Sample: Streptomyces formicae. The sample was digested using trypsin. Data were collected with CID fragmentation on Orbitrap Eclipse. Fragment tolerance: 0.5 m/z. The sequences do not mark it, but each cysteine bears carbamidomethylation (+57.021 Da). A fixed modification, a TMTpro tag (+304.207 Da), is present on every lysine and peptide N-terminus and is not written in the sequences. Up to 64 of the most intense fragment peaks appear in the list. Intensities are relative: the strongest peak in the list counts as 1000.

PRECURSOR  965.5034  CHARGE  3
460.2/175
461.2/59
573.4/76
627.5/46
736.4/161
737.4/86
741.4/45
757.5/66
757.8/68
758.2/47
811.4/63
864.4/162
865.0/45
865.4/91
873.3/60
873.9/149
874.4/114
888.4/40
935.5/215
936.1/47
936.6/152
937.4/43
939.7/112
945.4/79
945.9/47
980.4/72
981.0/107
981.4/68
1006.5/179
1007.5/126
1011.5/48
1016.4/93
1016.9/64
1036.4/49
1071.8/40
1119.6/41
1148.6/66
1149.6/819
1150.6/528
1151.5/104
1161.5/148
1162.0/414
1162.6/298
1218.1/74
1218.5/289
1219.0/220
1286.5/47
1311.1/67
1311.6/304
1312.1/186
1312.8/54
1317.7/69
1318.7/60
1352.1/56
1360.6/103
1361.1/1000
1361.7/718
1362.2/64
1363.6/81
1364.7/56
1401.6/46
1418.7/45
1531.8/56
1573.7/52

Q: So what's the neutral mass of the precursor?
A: Applying (m/z − 1.00728) × 3 yields 2893.488 Da.

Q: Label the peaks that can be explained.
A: 460.2 y4, 573.4 y5 +L, 736.4 y6 +Y, 935.5 y8 +AQ, 1006.5 y9 +A, 1119.6 y10 +L, 1363.6 y12 +DE, 873.9 y16++, 1036.4 b7, 1149.6 b8 +L, 1317.7 b10 +PA, 1418.7 b11 +T, 1531.8 b12 +L, 888.4 b14++ +DE, 981.0 b16++ +LA, 1162.0 b19++ +AQY, 1218.1 b20++ +L, 1311.6 b22++ +DA, 1361.1 b23++ +V, 757.5 b12-H2O++, 936.1 b15-H2O++, 864.4 y7 or b5, 1016.4 y19++ or b17++, 461.2 y4 13C, 737.4 y6 13C, 1007.5 y9 13C, 1150.6 b8 13C, 1318.7 b10 13C, 1364.7 y12 13C

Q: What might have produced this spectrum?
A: SLTEEDGLPATLDELAAQYLDAVR
How sure: 99%

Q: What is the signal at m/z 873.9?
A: The ion at m/z 873.9 is y16++, corresponding to the last 16 residues (PATLDELAAQYLDAVR), charge 2+.

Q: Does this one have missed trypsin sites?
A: Missed cleavages: none.